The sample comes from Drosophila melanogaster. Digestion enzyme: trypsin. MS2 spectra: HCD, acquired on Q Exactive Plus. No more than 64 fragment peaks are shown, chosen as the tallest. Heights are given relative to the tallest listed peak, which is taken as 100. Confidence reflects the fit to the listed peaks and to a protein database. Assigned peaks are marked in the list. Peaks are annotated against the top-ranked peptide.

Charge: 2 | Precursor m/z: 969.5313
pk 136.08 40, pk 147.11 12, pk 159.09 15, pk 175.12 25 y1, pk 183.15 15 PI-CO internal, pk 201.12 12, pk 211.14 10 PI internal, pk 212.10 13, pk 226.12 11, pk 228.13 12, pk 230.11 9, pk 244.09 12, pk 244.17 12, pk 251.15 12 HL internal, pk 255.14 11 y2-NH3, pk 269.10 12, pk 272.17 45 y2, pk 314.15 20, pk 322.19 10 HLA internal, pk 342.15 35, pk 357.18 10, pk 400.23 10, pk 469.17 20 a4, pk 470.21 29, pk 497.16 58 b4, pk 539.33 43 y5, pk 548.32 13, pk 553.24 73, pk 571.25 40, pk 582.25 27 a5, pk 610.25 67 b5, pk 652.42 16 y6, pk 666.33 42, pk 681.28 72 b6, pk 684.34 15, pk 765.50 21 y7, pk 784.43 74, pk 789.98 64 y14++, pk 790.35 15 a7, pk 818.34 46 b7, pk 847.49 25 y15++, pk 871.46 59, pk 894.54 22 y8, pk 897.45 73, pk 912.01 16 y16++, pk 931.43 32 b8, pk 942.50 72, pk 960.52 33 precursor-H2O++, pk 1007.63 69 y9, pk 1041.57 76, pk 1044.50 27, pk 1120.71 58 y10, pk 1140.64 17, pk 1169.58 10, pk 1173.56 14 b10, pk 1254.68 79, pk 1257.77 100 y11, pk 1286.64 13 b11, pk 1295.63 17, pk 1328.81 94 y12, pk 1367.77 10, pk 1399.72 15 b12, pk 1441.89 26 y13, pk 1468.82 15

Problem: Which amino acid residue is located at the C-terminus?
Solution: That is arginine (R).

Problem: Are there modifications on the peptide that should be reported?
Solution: No.

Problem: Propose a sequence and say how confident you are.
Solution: DEDHLAHIIELLGPIPR
Confidence in the match: 90%